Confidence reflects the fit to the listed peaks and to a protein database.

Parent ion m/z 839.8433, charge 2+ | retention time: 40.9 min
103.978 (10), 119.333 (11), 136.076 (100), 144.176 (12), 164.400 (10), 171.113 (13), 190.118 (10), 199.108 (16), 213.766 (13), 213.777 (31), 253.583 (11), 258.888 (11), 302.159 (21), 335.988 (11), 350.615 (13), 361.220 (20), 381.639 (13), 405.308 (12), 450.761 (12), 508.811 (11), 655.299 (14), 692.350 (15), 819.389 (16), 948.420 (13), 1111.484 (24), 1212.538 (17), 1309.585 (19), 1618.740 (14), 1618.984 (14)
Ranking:
- C(mmts)GYPTYEVEDDVSR	fairly high, 90%
PTMs: methylthio (MMTS) blocking on C1 | Precursor mass error: +4.2 ppm | Matched intensity: 50% | Backbone bonds with an ion: 6 of 13 | Organism: Mus musculus | Neutral mass: 1677.672 Da | Cleavage: one end was not made by the enzyme | Residues whose order the peaks leave open: C1-Y3, V8-D11, V12-R14
Annotated peaks: 361.22 y3 | 819.39 y7 | 948.42 y8 | 1111.48 y9 | 1212.54 y10 | 1309.59 y11 | 655.30 y11(2+) | 171.11 int. PT-CO | 199.11 int. PT | 136.08 immonium Y

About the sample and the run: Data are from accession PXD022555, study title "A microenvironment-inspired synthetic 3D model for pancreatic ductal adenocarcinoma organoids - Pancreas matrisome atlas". The sample analysed here came from Mus musculus. Atlas of the normal mouse pancreas matrisome, built to inform a synthetic 3D matrix for pancreatic ductal adenocarcinoma organoids. Extracellular matrix proteins from normal pancreata of 10 C57BL/6 mice were profiled by label-free LC-MS/MS. ECM proteins solubilised in urea/SDS, reduced (TCEP), alkylated (MMTS), deglycosylated (PNGaseF), S-Trap trypsin digestion, C18 desalting; nano-LC C18 70 min gradient, Q Exactive HF-X data-dependent MS2, label-free quantification, repeated injections. Experimental condition: strain: C57BL/6; material: pancreas; health: normal; extract: extracellular matrix proteins. Proteins were proteolysed with trypsin. The experiment used Q Exactive HF-X as its mass spectrometer.